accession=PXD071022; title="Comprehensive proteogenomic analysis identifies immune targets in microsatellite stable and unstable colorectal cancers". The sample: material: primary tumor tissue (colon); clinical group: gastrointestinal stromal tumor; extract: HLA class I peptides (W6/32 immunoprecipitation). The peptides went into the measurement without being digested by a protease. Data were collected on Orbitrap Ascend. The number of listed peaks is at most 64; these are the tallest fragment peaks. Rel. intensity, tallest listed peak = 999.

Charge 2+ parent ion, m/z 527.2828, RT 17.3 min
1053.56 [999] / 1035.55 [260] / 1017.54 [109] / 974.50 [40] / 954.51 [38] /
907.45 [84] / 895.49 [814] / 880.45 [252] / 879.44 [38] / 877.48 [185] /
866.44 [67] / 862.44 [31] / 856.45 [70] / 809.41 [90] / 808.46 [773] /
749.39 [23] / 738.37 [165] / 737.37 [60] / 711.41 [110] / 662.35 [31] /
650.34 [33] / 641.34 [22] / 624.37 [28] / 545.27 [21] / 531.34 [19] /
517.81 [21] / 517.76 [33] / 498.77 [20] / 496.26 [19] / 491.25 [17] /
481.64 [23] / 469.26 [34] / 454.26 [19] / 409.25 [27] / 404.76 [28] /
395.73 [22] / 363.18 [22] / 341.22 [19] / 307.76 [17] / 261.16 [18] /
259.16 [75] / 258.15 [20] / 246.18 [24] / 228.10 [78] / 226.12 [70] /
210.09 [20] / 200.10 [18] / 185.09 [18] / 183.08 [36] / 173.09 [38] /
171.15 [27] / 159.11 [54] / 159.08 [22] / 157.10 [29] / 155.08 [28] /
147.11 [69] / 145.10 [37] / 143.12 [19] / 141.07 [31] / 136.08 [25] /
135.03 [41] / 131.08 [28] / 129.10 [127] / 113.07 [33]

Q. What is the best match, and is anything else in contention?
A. GTSPSSKYVK (confidence 99%)

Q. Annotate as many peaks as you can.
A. y1-H2O (129.10), a2 (131.08), Y immonium (136.08), b2-H2O (141.07), y1 (147.11), int. SP-CO (157.10), b2 (159.08), int. SP (185.09), b3-H2O (228.10), y2 (246.18), y7-H2O++ (395.73), y3 (409.25), y9++ (498.77), y5 (624.37), int. PSSKYV (662.35), y6 (711.41), y7 (808.46), y8-H2O (877.48), y8 (895.49), b9 (907.45), precursor (1053.56)

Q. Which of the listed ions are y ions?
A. y1, y2, y3, y5, y6, y7, y8 and y9.

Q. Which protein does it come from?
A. BTB/POZ domain-containing adapter for CUL3-mediated RhoA degradation protein 3 (KCTD10, Q9H3F6), residues 26 to 35.